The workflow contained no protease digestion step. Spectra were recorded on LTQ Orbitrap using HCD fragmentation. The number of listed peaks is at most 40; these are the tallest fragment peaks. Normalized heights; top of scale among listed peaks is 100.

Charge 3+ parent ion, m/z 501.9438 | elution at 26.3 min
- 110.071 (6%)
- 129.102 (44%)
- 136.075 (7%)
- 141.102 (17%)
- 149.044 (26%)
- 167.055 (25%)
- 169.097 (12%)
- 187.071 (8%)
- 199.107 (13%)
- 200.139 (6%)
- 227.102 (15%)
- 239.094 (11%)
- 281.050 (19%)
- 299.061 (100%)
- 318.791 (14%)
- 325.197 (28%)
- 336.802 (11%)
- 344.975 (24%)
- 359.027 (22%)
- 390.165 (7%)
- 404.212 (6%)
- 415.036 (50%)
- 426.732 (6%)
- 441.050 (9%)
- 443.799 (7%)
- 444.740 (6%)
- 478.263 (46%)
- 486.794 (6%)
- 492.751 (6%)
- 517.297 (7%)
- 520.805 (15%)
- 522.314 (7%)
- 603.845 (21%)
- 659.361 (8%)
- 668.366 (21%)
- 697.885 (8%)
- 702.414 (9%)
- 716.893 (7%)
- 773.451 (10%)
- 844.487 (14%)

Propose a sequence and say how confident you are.
APEYAKAAGKLKAEG - high, 99%

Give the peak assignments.
404.212 is y4, 517.297 is y5, 702.414 is y7, 773.451 is y8, 844.487 is y9, 486.794 is y10^2+, 522.314 is y11^2+, 603.845 is y12^2+, 668.366 is y13^2+, 716.893 is y14^2+, 478.263 is y14^3+, 169.097 is b2, 187.071 is y2-18, 659.361 is y13-18^2+, 141.102 is a2, 390.165 is PEY internal, 136.075 is immonium Y